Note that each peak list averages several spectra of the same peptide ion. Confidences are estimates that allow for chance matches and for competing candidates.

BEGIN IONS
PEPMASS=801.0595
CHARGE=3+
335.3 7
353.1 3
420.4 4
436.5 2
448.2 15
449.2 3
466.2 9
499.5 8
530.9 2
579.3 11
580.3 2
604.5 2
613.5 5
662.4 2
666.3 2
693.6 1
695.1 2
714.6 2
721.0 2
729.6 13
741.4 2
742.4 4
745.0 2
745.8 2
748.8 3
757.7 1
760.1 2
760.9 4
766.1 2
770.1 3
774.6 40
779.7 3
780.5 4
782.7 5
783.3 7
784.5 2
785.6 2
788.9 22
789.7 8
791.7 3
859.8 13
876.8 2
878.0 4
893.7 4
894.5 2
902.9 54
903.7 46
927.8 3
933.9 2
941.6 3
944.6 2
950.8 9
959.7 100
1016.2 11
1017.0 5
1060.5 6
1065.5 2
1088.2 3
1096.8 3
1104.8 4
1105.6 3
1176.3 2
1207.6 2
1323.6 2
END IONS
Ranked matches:
1. EPGSLLSLFHIM[Oxidation]GTC[Carbamidomethyl]ENPQVR, probability 0.99
Elemental formula: C103H165N29O33S2 | Calculated monoisotopic mass: 2400.1566 Da | Bonds covered: 11 of 20 | Source protein: Probable importin subunit beta-4 (kap123, O60100) | Taxon: Schizosaccharomyces pombe | Order taken from the database: E1-P2, G3-S4, L8-F9, H10-I11, G13-C15, P18-R21
Peak identities: {"y4+": 499.5, "y5+": 613.5, "y6+": 742.4, "y9+": 1060.5, "y9++": 530.9, "y10+": 1207.6, "y10++": 604.5, "y12++": 729.6, "y14++": 859.8, "y15++": 902.9, "y16++": 959.7, "y17++": 1016.2, "y19++": 1088.2, "b9+": 944.6, "y16-H2O++": 950.8, "b5-H2O+": 466.2, "b6-H2O+": 579.3, "b6-H2O+ iso1": 580.3}

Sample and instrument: In terms of species, the sample is from Schizosaccharomyces pombe. These are CID spectra. Fragment masses are of low resolution, good to about 0.5 m/z.